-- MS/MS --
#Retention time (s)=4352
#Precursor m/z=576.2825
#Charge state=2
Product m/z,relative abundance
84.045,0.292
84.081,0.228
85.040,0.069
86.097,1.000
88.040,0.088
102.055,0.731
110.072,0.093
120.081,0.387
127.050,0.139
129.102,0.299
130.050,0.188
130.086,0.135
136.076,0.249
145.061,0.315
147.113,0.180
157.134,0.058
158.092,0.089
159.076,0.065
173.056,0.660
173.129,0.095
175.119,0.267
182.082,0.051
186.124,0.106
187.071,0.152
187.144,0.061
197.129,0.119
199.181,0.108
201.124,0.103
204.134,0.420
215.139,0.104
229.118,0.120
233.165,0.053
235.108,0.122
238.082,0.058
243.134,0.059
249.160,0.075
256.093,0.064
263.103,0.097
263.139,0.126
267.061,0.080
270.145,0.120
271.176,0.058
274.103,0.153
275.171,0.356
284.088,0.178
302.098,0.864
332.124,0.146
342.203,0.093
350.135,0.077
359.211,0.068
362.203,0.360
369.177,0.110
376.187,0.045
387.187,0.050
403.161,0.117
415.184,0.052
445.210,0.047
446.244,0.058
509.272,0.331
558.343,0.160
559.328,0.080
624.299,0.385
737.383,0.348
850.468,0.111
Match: DGEIIDFSAGK - 99%
Calculated mass: 1150.5506 Da; Mass error: -0.1 ppm; Backbone bonds with an ion: 9 of 10; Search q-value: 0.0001; From protein: Aminopeptidase (CNH36_10600, A0A133Q195); Neutral mass: 1150.550 Da; Residues whose order the peaks leave open: D1-G2
Ions assigned:
147.113 y1
204.134 y2
275.171 y3
362.203 y4
509.272 y5
624.299 y6
737.383 y7
850.468 y8
173.056 b2
302.098 b3
415.184 b4
129.102 y1-18
130.086 y1-17
186.124 y2-18
284.088 b3-18
88.040 a1
145.061 a2
274.103 a3
387.187 a4
159.076 int SA
187.071 int GE
201.124 int ID-28
215.139 int EI-28
229.118 int ID
235.108 int FS
243.134 int EI
263.103 int DF
332.124 int DFS-18
342.203 int IID
350.135 int DFS
376.187 int IDF
84.045 immonium E-18
84.081 immonium K-17
86.097 immonium L/I
102.055 immonium E
120.081 immonium F

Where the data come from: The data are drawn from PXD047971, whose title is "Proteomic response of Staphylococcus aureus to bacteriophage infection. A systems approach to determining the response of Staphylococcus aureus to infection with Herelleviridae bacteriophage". Species sampled: Staphylococcus aureus. Digestion enzyme: trypsin. Mass spectrometer used: Q Exactive HF.